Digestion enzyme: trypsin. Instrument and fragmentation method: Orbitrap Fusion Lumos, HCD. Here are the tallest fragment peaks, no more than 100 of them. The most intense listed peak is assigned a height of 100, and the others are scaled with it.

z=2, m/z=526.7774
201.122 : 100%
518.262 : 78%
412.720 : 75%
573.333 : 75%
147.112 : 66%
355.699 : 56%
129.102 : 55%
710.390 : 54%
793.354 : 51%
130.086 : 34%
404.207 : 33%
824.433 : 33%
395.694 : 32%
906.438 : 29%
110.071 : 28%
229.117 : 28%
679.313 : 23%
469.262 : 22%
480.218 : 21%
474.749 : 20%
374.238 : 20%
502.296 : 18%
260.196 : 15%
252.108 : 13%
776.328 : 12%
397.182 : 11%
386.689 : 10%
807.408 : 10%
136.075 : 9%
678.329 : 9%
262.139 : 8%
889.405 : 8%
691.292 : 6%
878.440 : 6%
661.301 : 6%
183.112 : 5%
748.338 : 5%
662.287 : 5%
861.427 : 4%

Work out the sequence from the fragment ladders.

The precursor ion (m/z 526.7774, charge 2+) has a neutral mass of 1051.540 Da.

Series: y; read from: C-terminus; start: water plus a proton (19.018):
y1 147.112: +128.094 = K
y2 260.196: +113.084 = L/I
y3 374.238: +114.042 = N
y4 502.296: +128.058 = Q
y5 573.333: +71.037 = A
y6 710.390: +137.057 = H
y7 824.433: +114.043 = N
Gap between the last y ion and the whole peptide (MH+): 228.11 = possibly D + L/I, or E + V (order not shown)

b-ion ladder, read starting at the N-terminus, from a single proton (1.007):
b2 229.117: +228.110 = possibly D + L/I, or E + V, or M + P (order not shown)
b4 480.218: +251.101 = possibly H + N (order not shown)
b6 679.313: +199.095 = possibly A + Q (order not shown)
b7 793.354: +114.041 = N
b8 906.438: +113.084 = L/I
Subtract the last b ion from the whole peptide (MH+, less water): 128.10 = K

The steps fix [228.110 Da]NHAQNLK, where a mass stands for residues that they leave open. Read L as L or I.

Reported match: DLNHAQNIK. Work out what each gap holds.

DL weighs 228.111, for the gap of 228.110.
Whole peptide: calculated 1051.541 Da, measured 1051.540.

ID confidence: 0.99
Peaks accounted for: 201.12 is a2; 518.26 is precursor-NH3++; 412.72 is y7++; 573.33 is y5; 147.11 is y1; 355.70 is y6++; 129.10 is y1-H2O; 710.39 is y6; 793.35 is b7; 130.09 is y1-NH3; 404.21 is y7-NH3++; 824.43 is y7; 906.44 is b8; 110.07 is imm. H; 229.12 is b2; 679.31 is b6; 469.26 is y8++; 480.22 is b4; 374.24 is y3; 502.30 is y4; 260.20 is y2; 252.11 is internal NH; 776.33 is b7-NH3; 397.18 is b7++; 807.41 is y7-NH3; 889.41 is b8-NH3; 878.44 is a8; 661.30 is b6-H2O; 662.29 is b6-NH3